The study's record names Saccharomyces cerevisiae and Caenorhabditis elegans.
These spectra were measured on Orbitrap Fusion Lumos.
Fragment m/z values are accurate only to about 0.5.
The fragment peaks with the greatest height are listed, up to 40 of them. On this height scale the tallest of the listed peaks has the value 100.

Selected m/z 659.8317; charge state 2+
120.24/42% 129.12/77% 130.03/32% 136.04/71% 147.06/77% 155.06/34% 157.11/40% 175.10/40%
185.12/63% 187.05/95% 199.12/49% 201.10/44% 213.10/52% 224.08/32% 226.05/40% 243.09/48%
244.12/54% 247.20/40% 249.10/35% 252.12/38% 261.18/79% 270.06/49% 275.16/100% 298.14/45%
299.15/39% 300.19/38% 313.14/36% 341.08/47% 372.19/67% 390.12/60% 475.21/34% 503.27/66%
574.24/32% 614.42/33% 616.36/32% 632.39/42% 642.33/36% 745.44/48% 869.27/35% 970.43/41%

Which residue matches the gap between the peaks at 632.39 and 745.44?
For a gap of 113.05, the match is leucine or isoleucine (L/I), with residue mass 113.08.

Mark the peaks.
275.16 -> b2, 261.18 -> y2, 129.12 -> y1-H2O, 147.06 -> y1, 136.04 -> imm. Y, 372.19 -> b3-H2O, 503.27 -> y4 or b4, 390.12 -> b3 or y3, 745.44 -> y6, 632.39 -> y5, 247.20 -> a2, 574.24 -> b5

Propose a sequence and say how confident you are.
(-17.03)-QYDLAIELENK
Confidence: very high, 99%
Lower-ranked matches: none found

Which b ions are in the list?
b2 and b5.

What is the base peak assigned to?
m/z 275.16 is due to b2, that is, the first 2 residues (QY), charge 1+.

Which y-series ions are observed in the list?
y1, y2, y5 and y6.